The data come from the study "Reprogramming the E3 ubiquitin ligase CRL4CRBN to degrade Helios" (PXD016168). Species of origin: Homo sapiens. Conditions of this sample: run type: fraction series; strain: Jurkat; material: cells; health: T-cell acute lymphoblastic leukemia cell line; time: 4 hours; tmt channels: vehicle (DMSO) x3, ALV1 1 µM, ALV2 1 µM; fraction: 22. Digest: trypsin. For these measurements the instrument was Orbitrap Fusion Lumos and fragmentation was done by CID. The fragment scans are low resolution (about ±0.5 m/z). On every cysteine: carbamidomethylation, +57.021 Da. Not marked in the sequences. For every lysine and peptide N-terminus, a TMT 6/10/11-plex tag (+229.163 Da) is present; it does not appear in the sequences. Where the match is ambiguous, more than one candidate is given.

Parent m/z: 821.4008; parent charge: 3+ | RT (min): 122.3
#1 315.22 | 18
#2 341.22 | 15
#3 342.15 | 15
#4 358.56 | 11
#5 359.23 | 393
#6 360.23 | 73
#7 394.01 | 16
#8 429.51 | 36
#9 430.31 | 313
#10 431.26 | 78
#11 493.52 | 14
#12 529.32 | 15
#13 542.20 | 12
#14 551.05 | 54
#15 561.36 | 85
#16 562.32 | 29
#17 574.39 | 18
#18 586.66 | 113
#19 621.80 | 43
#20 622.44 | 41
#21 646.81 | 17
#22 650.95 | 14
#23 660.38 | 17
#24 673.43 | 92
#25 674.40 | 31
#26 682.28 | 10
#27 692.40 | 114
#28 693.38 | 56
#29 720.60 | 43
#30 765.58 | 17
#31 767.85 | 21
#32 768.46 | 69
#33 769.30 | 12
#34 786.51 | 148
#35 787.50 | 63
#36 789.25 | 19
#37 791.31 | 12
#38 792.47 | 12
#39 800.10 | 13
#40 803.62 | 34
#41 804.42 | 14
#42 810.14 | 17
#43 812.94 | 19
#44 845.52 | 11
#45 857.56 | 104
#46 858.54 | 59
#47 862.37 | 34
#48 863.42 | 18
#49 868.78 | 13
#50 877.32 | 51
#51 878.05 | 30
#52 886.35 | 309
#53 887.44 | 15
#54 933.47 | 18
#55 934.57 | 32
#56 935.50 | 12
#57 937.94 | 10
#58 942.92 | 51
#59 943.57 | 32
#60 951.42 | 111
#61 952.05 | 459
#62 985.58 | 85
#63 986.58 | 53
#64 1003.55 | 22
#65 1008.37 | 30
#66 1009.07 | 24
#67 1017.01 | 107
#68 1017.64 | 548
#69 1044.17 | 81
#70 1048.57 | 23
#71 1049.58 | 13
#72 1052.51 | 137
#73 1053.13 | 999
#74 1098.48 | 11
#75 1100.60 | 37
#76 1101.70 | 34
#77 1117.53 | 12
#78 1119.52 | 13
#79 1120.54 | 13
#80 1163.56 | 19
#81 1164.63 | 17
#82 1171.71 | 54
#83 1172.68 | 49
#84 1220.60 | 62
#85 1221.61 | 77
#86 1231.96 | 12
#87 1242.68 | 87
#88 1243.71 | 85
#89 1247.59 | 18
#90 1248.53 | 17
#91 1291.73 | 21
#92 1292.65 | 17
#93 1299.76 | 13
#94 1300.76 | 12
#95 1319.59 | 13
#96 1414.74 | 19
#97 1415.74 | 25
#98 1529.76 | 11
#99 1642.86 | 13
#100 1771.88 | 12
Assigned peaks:
359.23 → y3
430.31 → y4
561.36 → y5
692.40 → y6
934.57 → y8
1048.57 → y9
1163.56 → y10
1220.60 → y11
1291.73 → y12
803.62 → y15 2+
673.43 → b4
786.51 → b5
857.56 → b6
985.58 → b7
1100.60 → b8
1171.71 → b9
586.66 → b9 2+
1242.68 → b10
621.80 → b10 2+
1299.76 → b11
1414.74 → b12
886.35 → b15 2+
951.42 → b16 2+
1017.01 → b17 2+
1052.51 → b18 2+
768.46 → b5-H2O
360.23 → y3 M+1
562.32 → y5 M+1
693.38 → y6 M+1
769.30 → b5-H2O M+1
787.50 → b5 M+1
858.54 → b6 M+1
935.50 → y8 M+1
986.58 → b7 M+1
1049.58 → y9 M+1
1164.63 → y10 M+1
1172.68 → b9 M+1
1243.71 → b10 M+1
1292.65 → y12 M+1
1300.76 → b11 M+1
First choice: TQDVLAQDAAGDNLEMMAPSR
Assignment confidence: 0.99
Molecular formula: C98[13C]4H169N28[15N]O37S2; Calculated mass: 2461.1780 Da; Explained intensity: 49%; Bond coverage: 14 of 20; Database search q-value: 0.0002; Species: Homo sapiens; Precursor neutral mass: 2461.181 Da